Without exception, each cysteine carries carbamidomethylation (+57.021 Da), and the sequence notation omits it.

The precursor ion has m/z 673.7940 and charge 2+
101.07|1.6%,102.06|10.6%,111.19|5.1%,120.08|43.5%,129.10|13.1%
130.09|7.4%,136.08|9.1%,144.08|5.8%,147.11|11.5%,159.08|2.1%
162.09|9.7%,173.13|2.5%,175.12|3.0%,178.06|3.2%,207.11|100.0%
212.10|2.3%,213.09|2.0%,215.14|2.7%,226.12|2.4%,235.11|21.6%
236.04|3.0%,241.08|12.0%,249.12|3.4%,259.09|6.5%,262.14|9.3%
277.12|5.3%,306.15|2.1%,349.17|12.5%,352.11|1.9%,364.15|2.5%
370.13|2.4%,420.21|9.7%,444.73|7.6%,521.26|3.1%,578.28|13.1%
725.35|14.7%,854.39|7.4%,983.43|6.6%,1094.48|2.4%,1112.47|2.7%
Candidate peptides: {"SFEEEFGTASDK": "99%"}
PTMs: none
Calculated monoisotopic mass: 1345.5674 Da
Matched intensity: 83%
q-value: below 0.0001
Species: Homo sapiens
Neutral mass: 1345.573 Da
Order not shown by the fragments: S1-F2
Matched peaks:
imm. E: 102.06
imm. F: 120.08
y1-H2O: 129.10
y1-NH3: 130.09
y1: 147.11
internal GT: 159.08
a2: 207.11
b2: 235.11
internal EE-H2O: 241.08
internal FE-CO: 249.12
internal EE: 259.09
y2: 262.14
internal FE: 277.12
internal FGT: 306.15
y3: 349.17
b3: 364.15
y4: 420.21
y5: 521.26
y6: 578.28
y7: 725.35
y8: 854.39
y9: 983.43
y10-H2O: 1094.48
y10: 1112.47

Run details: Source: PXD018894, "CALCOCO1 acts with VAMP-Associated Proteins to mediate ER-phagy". The origin of the sample is Homo sapiens. Recorded for this sample: strain: Flp-In T-REx HEK293; material: cell lysate; genotype: stable expression of EGFP-CALCOCO1; treatment: bait: EGFP-CALCOCO1; extract: GFP immunoprecipitate. The digestion used trypsin. Instrument = Q Exactive; fragmentation = HCD.